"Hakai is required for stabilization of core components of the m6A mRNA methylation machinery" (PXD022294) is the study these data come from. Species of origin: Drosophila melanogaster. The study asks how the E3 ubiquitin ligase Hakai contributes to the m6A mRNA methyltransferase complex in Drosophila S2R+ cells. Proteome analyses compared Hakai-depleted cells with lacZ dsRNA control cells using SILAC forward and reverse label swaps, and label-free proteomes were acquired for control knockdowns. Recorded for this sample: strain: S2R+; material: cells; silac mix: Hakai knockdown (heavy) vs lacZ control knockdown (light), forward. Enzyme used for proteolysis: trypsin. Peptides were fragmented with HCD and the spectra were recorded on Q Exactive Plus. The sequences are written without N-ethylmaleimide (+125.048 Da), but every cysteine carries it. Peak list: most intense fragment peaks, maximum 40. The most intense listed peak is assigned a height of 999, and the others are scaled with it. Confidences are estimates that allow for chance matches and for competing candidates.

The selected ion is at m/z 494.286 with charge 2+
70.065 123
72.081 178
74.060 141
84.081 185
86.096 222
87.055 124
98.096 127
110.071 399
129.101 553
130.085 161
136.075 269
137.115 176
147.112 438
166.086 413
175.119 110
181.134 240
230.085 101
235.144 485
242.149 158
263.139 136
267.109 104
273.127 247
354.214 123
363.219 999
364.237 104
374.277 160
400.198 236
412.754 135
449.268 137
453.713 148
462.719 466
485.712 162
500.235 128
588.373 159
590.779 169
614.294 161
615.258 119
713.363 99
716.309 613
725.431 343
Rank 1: YVHVDVKK (prob. 99%)
Modifications: none
Monoisotopic mass: 986.5549 Da
Taxon: Drosophila melanogaster
Ions assigned:
| m/z | ion |
|---|---|
| 72.081 | imm(V) |
| 84.081 | imm(K-NH3) |
| 110.071 | imm(H) |
| 129.101 | y1-H2O |
| 130.085 | y1-NH3 |
| 136.075 | imm(Y) |
| 147.112 | y1 |
| 235.144 | a2 |
| 263.139 | b2 |
| 354.214 | y6-H2O++ |
| 363.219 | y6++ |
| 374.277 | y3 |
| 400.198 | b3 |
| 412.754 | y7++ |
| 588.373 | y5 |
| 614.294 | b5 |
| 713.363 | b6 |
| 725.431 | y6 |